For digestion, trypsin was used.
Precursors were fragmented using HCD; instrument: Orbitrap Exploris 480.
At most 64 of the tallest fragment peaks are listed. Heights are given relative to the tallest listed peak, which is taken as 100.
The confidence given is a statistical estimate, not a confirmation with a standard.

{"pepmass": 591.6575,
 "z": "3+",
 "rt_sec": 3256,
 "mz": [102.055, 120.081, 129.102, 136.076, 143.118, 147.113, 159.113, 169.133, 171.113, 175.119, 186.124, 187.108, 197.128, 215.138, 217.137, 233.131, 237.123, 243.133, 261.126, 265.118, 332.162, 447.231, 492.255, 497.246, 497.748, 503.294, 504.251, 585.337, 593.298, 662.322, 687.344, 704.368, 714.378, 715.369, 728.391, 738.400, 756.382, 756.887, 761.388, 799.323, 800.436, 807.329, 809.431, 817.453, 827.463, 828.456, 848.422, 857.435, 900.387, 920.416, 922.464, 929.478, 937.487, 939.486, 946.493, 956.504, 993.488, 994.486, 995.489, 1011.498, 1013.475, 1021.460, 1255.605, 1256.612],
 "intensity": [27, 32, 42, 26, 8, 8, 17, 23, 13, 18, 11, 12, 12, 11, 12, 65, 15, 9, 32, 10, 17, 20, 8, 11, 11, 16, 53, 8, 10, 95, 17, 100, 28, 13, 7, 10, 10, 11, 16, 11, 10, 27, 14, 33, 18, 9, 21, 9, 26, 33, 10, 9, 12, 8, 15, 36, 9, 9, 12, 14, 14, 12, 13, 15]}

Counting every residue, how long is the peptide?
Peptide length = 16 residues.

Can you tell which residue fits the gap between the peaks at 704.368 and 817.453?
They sit 113.085 apart, and that matches leucine or isoleucine (L/I) (residue mass 113.084).

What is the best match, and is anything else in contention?
1. VSNKGVELEINSTNIR (99%)

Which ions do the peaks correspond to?
immonium E 102.055
a2 159.113
y1 175.119
b2 187.108
y4 503.294
b6 585.337
y6-17 687.344
y6 704.368
b7 714.378
y13-17(2+) 728.391
y7 817.453
b8 827.463
y8-17 929.478
b9-17 939.486
y8 946.493
b9 956.504
Likely co-fragmented peptide: M(+15.99)LAGKPYFSVASGGGTGR, charge 3, m/z 591.30; its peaks: b2 261.126, b3 332.162, y5 447.231, y6 504.251, y8 662.322, y9 761.388, y10 848.422, y11 995.489, b9 1011.498, y13 1255.605